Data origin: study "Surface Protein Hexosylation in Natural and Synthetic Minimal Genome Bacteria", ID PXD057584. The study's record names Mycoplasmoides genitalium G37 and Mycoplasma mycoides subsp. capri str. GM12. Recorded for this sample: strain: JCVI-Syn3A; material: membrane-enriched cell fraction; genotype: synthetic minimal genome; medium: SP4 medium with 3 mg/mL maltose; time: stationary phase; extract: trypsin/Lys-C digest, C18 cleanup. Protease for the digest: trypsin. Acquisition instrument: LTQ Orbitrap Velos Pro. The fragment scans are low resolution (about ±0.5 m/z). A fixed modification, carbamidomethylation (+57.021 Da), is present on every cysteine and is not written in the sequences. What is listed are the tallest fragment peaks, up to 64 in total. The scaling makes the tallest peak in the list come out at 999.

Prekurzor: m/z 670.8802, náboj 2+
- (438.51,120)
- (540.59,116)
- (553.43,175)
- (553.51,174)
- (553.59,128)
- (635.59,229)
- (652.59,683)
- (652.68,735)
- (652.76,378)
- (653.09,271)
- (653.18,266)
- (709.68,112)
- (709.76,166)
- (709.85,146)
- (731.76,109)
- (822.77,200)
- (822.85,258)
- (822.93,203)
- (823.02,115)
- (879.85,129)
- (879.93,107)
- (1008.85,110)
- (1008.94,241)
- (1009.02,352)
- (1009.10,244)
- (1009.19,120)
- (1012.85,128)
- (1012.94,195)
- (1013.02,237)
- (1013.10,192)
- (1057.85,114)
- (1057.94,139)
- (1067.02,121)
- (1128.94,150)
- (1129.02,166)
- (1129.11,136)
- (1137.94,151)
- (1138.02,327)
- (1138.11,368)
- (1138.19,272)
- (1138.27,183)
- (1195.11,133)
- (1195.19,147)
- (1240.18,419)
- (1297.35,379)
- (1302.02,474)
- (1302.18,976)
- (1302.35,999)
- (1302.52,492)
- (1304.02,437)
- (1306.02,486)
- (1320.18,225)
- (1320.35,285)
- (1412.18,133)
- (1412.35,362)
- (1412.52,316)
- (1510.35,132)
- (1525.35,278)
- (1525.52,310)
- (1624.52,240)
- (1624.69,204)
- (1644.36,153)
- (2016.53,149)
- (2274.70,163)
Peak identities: 731.76 (y7), 1013.02 (y10 +PAI), 1240.18 (y12 +AR), 709.76 (b7), 822.85 (b8 +L), 879.85 (b9 +G), 1009.02 (b10 +Q(+0.98)), 1138.11 (b11 +E), 1195.11 (b12 +G)
Suggested sequence: TARPAIVLGQ(+0.98)EGK, 0.65